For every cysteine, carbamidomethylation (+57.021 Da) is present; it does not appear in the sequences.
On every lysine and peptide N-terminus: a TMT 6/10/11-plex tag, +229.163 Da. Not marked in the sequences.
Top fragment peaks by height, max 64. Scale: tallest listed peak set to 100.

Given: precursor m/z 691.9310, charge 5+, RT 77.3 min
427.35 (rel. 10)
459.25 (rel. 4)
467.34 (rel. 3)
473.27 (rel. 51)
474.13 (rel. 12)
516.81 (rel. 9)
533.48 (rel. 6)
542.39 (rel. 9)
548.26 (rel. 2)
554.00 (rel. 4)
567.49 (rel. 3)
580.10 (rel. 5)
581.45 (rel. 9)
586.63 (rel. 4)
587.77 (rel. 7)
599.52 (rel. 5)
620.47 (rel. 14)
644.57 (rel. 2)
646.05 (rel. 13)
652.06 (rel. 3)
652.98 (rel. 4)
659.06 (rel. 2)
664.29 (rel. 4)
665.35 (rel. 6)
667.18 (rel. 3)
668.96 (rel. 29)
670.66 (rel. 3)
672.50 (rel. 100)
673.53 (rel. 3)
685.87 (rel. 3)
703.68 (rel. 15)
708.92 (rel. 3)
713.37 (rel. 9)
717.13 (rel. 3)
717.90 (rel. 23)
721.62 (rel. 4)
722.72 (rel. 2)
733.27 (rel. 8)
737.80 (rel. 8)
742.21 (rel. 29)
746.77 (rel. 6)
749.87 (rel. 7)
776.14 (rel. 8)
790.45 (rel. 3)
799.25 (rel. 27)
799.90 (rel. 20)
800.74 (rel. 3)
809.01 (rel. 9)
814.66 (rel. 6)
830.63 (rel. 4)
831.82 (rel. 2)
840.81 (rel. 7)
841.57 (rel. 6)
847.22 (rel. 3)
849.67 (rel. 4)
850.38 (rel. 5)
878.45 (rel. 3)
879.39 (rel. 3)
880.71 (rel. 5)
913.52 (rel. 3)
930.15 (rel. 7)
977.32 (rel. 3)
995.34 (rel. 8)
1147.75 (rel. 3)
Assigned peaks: 473.27: y_2 | 474.13: y_2+i | 516.81: y_5²⁺ | 581.45: y_6²⁺ | 620.47: y_12³⁺ | 646.05: y_7²⁺ | 672.50: precursor-H3PO4⁵⁺ | 703.68: y_8²⁺ | 799.25: b_10²⁺ | 878.45: b_12²⁺ | 879.39: y_11²⁺ | 995.34: b_20³⁺
Candidates, best first:
1. QKS[Phospho]DAEEDGVTGS[Phospho]QDEEDSKPK [probable]
2. QKS[Phospho]DAEEDGVT[Phospho]GSQDEEDSKPK [outside chance]
3. QKS[Phospho]DAEEDGVTGSQDEEDS[Phospho]KPK [outside chance]
The peaks do not settle the modification site.
PTMs: phosphorylation on S3 and phosphorylation on S13
Elemental formula: C126[13C]16H233N31[15N]4O59P2
Cleavages seen: 8 of 21
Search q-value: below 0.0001
Source protein: Calnexin (Canx, P35564)
Observed mass: 3454.619 Da
Residues whose order the peaks leave open: Q1-V10, S13-Q14, D18-K20, P21-K22

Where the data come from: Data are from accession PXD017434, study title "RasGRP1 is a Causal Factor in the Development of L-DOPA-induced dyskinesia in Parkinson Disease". Source organism: Mus musculus. The sample: material: striatum; treatment: L-DOPA; extract: phosphopeptide enrichment (Fe-NTA). enzyme=trypsin. Data were collected with CID fragmentation on Orbitrap Fusion. Low-resolution MS/MS; allow 0.5 m/z on fragment masses.